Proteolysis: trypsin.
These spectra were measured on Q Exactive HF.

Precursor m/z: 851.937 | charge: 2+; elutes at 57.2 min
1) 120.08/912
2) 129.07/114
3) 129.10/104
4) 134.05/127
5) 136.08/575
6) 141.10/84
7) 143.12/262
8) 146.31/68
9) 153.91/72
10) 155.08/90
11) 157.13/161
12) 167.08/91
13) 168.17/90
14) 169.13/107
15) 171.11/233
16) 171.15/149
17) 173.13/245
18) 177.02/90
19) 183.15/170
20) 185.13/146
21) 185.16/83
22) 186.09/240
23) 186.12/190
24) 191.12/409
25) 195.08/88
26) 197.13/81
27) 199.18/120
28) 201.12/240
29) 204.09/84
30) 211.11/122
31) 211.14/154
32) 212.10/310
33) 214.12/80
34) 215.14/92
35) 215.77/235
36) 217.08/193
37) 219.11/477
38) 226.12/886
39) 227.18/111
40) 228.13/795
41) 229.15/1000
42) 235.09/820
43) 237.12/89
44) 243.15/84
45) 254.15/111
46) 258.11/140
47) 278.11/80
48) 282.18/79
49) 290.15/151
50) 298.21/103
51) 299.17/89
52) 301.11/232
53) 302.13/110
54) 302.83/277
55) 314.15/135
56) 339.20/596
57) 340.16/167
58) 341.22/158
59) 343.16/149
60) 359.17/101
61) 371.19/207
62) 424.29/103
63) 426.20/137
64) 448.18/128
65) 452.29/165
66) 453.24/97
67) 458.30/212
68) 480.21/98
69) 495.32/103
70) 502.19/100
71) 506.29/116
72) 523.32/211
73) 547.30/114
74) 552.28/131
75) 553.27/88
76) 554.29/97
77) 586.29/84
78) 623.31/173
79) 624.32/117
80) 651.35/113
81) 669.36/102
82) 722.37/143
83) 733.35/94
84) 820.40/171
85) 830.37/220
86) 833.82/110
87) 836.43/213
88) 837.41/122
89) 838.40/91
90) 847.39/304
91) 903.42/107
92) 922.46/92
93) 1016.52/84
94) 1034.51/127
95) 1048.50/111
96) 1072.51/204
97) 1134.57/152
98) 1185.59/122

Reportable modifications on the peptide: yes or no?
No modification to report.

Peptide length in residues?
Its length is 16 residues.

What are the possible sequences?
AFANDLTNPQLIAVTD
Certainty: 0.99

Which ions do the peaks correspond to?
120.08 F immonium, 134.05 y1, 191.12 a2, 217.08 y2-H2O, 219.11 b2, 235.09 y2, 290.15 b3, 298.21 internal LIA, 301.11 internal AND, 339.20 internal PQL, 340.16 internal NPQ, 343.16 internal NDL, 448.18 internal FAND, 452.29 internal PQLI, 453.24 internal NPQL, 502.19 b5-NH3, 733.35 b7, 830.37 b8-NH3, 847.39 b8, 1072.51 b10, 1185.59 b11

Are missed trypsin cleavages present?
No site was missed.

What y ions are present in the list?
y1 and y2.